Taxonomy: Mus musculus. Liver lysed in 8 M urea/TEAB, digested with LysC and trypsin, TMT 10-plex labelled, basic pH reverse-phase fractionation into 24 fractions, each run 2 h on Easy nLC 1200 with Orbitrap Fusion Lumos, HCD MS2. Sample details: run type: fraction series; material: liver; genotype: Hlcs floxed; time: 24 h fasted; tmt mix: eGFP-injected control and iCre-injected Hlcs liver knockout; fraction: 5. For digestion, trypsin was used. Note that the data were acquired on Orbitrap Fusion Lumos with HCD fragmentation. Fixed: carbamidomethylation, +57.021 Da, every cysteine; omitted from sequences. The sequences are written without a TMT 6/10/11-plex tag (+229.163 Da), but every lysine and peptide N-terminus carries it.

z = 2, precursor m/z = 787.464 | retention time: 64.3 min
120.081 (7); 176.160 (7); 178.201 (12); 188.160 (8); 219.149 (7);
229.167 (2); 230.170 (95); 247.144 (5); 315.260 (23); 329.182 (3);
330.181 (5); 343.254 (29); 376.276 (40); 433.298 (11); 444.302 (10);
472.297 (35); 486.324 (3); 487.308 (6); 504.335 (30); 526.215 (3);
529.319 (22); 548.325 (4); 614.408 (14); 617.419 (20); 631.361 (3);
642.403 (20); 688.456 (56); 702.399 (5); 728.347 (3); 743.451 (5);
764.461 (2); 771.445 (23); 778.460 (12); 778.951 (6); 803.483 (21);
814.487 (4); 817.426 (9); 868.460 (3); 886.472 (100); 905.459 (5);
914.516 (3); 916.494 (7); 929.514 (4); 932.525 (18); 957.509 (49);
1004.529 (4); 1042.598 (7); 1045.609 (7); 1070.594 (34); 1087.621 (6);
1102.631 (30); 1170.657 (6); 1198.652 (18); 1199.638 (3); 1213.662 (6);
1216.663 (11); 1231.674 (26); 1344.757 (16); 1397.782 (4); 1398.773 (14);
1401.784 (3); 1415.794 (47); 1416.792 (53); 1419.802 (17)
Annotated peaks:
intact tag 230.170
a1 315.260
b1 343.254
y1 376.276
a2 444.302
b2 472.297
y2-H2O 486.324
y2-NH3 487.308
y2 504.335
b3 529.319
a4 614.408
y3 617.419
b4 642.403
y4 688.456
a5 743.451
b5 771.445
precursor-H2O^2+ 778.460
precursor-NH3^2+ 778.951
y5 803.483
b6-H2O 868.460
b6 886.472
y6-H2O 914.516
a7 929.514
y6 932.525
b7 957.509
a8 1042.598
y7 1045.609
b8 1070.594
y8 1102.631
a9 1170.657
b9 1198.652
y9-H2O 1213.662
y9 1231.674
Call: LEGLEDALQK
Estimated confidence: very strong
Other candidates: n/a
Modifications: only the fixed ones
Monoisotopic mass: 1572.9129 Da
Matched intensity: 73%
Backbone bonds with an ion: 9 of 9
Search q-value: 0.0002
Precursor neutral mass: 1572.913 Da
Order not fixed by the main ion series: none